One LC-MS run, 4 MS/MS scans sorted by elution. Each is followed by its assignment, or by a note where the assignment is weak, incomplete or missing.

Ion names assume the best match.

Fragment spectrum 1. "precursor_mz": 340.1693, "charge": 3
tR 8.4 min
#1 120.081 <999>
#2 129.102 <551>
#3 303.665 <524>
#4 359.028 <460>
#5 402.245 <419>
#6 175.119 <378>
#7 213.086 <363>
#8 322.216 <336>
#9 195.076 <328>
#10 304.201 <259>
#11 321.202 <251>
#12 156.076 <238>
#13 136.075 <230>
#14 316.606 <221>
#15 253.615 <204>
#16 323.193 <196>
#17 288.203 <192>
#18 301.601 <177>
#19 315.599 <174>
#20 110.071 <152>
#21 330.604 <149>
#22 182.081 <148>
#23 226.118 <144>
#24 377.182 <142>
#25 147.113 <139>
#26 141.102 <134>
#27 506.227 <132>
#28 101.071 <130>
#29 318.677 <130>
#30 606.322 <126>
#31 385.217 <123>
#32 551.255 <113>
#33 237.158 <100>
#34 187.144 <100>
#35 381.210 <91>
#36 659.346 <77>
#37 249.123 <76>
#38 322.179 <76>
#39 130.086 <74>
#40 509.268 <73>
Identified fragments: immonium Q (101.071), y1 (175.119), y4++ (253.615), y3 (377.182), b3 (385.217), y4 (506.227)
Peptide: DIRQESDR - 0.55

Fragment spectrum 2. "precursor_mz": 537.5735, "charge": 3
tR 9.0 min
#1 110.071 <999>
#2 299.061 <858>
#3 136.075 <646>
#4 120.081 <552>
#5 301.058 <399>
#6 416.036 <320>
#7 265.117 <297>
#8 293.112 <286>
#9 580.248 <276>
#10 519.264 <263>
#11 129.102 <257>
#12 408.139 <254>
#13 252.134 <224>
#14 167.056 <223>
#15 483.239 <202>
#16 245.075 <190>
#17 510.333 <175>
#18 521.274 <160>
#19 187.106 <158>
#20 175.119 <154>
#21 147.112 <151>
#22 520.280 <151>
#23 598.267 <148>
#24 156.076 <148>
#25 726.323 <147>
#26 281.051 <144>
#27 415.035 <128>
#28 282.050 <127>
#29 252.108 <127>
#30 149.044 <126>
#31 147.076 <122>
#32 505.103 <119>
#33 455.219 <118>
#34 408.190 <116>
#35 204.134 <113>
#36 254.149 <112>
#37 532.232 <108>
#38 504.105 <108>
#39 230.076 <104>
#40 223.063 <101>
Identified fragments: immonium H (110.071), immonium F (120.081), y1 (175.119), b2 (252.108), y3 (483.239), b5 (580.248), y4 (598.267), y5 (726.323)
Peptide: HNDVNFGTQDH(+57.02)NR - 0.70

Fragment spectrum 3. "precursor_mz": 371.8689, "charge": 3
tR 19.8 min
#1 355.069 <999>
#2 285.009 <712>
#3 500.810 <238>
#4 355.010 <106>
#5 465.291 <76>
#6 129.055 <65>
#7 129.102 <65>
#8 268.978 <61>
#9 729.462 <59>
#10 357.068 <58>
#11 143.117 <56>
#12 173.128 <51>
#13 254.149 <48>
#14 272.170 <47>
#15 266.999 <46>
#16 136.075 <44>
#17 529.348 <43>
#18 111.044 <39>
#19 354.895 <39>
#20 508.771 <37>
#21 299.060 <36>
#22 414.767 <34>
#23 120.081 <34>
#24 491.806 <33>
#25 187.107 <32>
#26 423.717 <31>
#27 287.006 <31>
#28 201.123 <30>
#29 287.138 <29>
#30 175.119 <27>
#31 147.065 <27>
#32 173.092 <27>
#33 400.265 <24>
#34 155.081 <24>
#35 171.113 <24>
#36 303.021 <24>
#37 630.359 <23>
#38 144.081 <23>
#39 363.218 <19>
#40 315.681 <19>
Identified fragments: b2 (155.081), y1 (175.119), y2 (272.170), y5++ (315.681), y3 (400.265), y7++ (423.717), y9++ (508.771), y5 (630.359)
Peptide: PGLTDTEKPR - 0.90
Termini: one end was not made by the enzyme
Residues whose order the peaks leave open: T4-D5, T6-E7

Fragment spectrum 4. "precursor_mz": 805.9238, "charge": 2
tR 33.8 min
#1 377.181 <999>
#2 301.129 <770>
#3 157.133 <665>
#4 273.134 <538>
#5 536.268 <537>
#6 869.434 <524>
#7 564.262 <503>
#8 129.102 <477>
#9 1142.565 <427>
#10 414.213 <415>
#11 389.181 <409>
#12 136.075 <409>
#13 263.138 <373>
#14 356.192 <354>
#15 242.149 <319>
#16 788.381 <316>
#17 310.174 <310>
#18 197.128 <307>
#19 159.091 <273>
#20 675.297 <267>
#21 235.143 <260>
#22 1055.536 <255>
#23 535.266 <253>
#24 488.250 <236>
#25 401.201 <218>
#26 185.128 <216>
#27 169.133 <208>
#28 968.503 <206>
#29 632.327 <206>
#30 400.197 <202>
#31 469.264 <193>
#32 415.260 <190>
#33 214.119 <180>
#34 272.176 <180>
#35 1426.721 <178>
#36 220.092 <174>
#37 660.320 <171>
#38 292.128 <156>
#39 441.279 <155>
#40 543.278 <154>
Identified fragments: immonium Y (136.075), a2 (157.133), b2 (185.128), internal-VGG (214.119), b3 (242.149), y2 (310.174), b5 (356.192), y9 (869.434), y10 (968.503), y11 (1055.536), y12 (1142.565), y16 (1426.721)
Peptide: AIGGGLSSVGGGSSTIKY - 0.90
Termini: one end was not made by the enzyme
Residues whose order the peaks leave open: A1-I2, G10-I16, K17-Y18

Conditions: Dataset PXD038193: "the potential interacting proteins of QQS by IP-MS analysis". The biological material was derived from Arabidopsis thaliana. Recorded for this sample: material: anthers; time: flower stage 12-15; genotype: wild type; extract: anti-GFP immunoprecipitation. Protease for the digest: trypsin. Fragment spectra were generated by HCD and measured on LTQ.